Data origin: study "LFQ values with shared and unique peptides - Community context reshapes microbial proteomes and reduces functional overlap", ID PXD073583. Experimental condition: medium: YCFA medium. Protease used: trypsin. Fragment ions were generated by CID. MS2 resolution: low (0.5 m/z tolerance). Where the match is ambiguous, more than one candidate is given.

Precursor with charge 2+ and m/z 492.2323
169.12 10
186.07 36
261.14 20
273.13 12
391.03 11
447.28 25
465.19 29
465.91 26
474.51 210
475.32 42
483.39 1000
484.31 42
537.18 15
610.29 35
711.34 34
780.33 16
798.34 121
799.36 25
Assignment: ANSTYWNK [high]
Monoisotopic mass: 982.4508 Da | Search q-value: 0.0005 | Protein's organism: Butyrivibrio fibrisolvens | Residues whose order the peaks leave open: A1-N2, N7-K8
Explained peaks: b2-NH3 169.12 | b2 186.07 | y2 261.14 | b3 273.13 | y3 447.28 | parent-H2O^2 483.39 | b5 537.18 | y4 610.29 | y5 711.34 | y6-H2O 780.33 | y6 798.34 | y6 13C 799.36